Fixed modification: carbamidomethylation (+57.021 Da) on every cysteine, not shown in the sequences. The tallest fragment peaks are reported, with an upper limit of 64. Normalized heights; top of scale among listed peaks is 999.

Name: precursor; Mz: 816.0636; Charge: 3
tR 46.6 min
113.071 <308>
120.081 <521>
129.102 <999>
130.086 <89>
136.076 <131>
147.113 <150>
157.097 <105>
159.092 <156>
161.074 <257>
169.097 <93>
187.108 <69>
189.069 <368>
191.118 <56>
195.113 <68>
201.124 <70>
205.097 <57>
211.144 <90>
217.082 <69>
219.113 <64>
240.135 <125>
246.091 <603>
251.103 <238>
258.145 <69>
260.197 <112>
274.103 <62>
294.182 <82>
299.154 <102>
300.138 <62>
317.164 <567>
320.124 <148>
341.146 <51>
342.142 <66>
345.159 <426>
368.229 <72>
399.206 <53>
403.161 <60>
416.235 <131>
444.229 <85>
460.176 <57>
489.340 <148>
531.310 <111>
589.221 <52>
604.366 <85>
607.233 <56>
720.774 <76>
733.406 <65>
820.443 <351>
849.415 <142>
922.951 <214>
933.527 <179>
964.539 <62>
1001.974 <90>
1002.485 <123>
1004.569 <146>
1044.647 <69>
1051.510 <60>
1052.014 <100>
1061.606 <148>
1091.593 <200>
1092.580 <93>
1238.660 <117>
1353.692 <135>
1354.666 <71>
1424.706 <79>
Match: GMGVVSAFGDTADFSAISEDTKLK
ID confidence: firm
Modifications: none | Precursor error: -1.8 ppm | Cleavages seen: 17 of 23 | Source protein: Alpha-1-antitrypsin homolog (LOC106608112, A0A1S3SAE4) | Residues: 337-360 | Taxon: Salmo salar | Measured neutral mass: 2445.169 Da | Order not shown by the fragments: G1-M2, S6-A7, G9-A12, T21-K22
Labelled peaks:
113.071 <308> = ?
120.081 <521> = imm. F
129.102 <999> = y1-18
130.086 <89> = y1-17
136.076 <131> = ?
147.113 <150> = y1
157.097 <105> = GV internal
159.092 <156> = ?
161.074 <257> = a2
169.097 <93> = VS-18 internal
187.108 <69> = VS internal
189.069 <368> = b2
191.118 <56> = AF-28 internal
195.113 <68> = ?
201.124 <70> = IS internal
205.097 <57> = FG internal
211.144 <90> = ?
217.082 <69> = DT internal
219.113 <64> = AF internal
240.135 <125> = VSA-18 internal
246.091 <603> = b3
251.103 <238> = ?
258.145 <69> = VSA internal
260.197 <112> = y2
274.103 <62> = GDT internal
294.182 <82> = ?
299.154 <102> = ?
300.138 <62> = ?
317.164 <567> = a4
320.124 <148> = FGD internal
341.146 <51> = ?
342.142 <66> = ?
345.159 <426> = b4
368.229 <72> = ?
399.206 <53> = ?
403.161 <60> = ?
416.235 <131> = a5
444.229 <85> = b5
460.176 <57> = ?
489.340 <148> = y4
531.310 <111> = ?
589.221 <52> = ?
604.366 <85> = y5
607.233 <56> = ?
720.774 <76> = ?
733.406 <65> = y6
820.443 <351> = y7
849.415 <142> = y16^2+
922.951 <214> = y17^2+
933.527 <179> = y8
964.539 <62> = ?
1001.974 <90> = y19^2+
1002.485 <123> = ?
1004.569 <146> = y9
1044.647 <69> = ?
1051.510 <60> = y20^2+
1052.014 <100> = y20^2+ M+1
1061.606 <148> = ?
1091.593 <200> = y10
1092.580 <93> = ?
1238.660 <117> = y11
1353.692 <135> = y12
1354.666 <71> = ?
1424.706 <79> = ?

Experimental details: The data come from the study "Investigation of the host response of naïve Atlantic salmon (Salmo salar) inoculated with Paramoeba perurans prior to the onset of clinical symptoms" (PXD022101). The sample is from Salmo salar. The sample: material: blood serum. Peptides were produced with trypsin as the protease. Instrument and fragmentation method: Q Exactive, HCD.